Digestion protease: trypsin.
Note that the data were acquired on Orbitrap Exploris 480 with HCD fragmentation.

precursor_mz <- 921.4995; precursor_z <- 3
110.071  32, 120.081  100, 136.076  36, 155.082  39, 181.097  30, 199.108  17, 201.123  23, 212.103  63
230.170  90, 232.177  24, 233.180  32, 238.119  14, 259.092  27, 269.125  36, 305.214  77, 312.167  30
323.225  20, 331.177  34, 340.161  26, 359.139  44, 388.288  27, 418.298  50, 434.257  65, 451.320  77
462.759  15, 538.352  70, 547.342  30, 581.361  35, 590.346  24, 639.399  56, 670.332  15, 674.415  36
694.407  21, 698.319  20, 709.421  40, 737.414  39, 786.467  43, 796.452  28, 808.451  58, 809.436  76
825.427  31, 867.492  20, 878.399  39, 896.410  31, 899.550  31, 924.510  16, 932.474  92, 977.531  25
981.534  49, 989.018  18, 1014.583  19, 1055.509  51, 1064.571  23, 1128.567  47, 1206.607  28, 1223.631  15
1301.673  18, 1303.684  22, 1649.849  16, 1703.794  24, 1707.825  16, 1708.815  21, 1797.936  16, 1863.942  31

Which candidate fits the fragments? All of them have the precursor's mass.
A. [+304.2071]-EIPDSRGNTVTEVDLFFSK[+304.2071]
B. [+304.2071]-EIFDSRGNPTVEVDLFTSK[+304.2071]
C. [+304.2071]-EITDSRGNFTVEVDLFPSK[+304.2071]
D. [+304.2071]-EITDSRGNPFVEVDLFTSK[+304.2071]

The answer is B. The matched b and y ions number 4 for A, 17 for B, 4 for C and 13 for D.

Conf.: very strong, 99%
Peak assignments:
Imm-F: 120.081
internal-GNP: 269.125
intact tag: 305.214
b(1): 434.257
y(1): 451.320
y(2): 538.352
b(2): 547.342
y(3): 639.399
b(3): 694.407
y(4): 786.467
b(4): 809.436
b(12) 2+: 825.427
y(5): 899.550
b(14) 2+: 932.474
y(15) 2+: 977.531
b(15) 2+: 989.018
y(6): 1014.583
b(8)-NH3: 1206.607
b(8): 1223.631
b(12): 1649.849
b(14): 1863.942